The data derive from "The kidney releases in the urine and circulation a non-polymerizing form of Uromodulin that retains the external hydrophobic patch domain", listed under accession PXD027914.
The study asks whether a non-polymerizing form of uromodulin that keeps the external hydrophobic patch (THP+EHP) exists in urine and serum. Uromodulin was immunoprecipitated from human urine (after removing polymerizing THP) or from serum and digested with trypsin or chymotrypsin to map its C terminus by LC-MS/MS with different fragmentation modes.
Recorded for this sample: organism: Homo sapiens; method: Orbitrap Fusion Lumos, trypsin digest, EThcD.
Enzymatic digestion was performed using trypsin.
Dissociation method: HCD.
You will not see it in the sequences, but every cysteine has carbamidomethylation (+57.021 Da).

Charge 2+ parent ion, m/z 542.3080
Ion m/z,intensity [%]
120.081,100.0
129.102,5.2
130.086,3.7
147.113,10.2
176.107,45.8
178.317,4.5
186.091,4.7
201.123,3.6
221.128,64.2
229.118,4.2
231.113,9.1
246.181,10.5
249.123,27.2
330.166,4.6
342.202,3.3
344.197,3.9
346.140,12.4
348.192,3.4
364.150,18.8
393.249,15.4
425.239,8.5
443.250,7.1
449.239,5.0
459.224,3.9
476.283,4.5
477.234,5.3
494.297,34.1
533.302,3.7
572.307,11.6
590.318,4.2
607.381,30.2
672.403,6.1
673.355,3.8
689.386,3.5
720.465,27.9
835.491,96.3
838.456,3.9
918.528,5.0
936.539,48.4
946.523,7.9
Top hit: FTDLITFVK
Est. probability: 99%
Modified residues: none; Precursor error: +0.2 ppm; Share of listed intensity explained: 87%; Backbone bonds with an ion: 8 of 8; Order not fixed by the main ion series: none
Ion assignments: imm F 120.081, y1-H2O 129.102, y1-NH3 130.086, y1 147.113, int(DL-CO) 201.123, a2 221.128, int(DL) 229.118, b2-H2O 231.113, y2 246.181, b2 249.123, int(TDL) 330.166, int(DLI) 342.202, b3-H2O 346.140, int(TFV) 348.192, b3 364.150, y3 393.249, int(TDLI) 443.250, a4 449.239, b4-H2O 459.224, y4-H2O 476.283, b4 477.234, y4 494.297, p-H2O^2+ 533.302, b5-H2O 572.307, b5 590.318, y5 607.381, b6-H2O 673.355, y6 720.465, y7 835.491, y8-H2O 918.528, y8 936.539